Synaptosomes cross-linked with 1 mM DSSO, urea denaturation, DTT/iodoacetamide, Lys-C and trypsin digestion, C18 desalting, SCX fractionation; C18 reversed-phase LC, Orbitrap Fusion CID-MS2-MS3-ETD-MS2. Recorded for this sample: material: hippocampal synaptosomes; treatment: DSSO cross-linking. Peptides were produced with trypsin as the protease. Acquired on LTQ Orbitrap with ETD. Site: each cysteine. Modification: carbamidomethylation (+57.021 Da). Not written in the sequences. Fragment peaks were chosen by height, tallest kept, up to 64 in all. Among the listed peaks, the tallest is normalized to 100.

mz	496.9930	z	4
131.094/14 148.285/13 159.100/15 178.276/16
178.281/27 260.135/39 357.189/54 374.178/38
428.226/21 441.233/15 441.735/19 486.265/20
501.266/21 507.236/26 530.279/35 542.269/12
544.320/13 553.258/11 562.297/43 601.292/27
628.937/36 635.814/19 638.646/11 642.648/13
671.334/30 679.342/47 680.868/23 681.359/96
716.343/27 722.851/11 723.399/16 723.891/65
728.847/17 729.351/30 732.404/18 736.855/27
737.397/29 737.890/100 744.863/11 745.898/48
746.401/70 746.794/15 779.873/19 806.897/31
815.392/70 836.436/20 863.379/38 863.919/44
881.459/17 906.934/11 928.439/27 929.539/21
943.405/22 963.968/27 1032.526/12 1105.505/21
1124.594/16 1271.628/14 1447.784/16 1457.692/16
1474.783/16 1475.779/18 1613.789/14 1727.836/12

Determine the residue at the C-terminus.
Residue: lysine (K).

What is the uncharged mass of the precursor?
The neutral mass is 1983.943 Da, from (m/z − 1.00728) × 4.

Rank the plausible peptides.
QNNRDAM[Oxidation]ELKPNGGAEPK (confidence 99%)

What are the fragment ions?
501.266 → y5
131.094 → z1
357.189 → z3
428.226 → z4
542.269 → z6
881.459 → z9
441.233 → z9²⁺
562.297 → z11²⁺
635.814 → z12²⁺
671.334 → z13²⁺
728.847 → z14²⁺
806.897 → z15²⁺
863.919 → z16²⁺
260.135 → c2
374.178 → c3
530.279 → c4
716.343 → c6
863.379 → c7
1105.505 → c9
553.258 → c9²⁺
722.851 → c12²⁺
779.873 → c14²⁺
815.392 → c15²⁺
928.439 → c17²⁺
1124.594 → z11+H
1271.628 → z12+H
1457.692 → z14+H
1613.789 → z15+H
1727.836 → z16+H
729.351 → z14²⁺ iso1

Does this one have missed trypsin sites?
n = 1; after R4.

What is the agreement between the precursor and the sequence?
The calculated m/z equals 496.9931; accordingly, the error equals -0.2 ppm.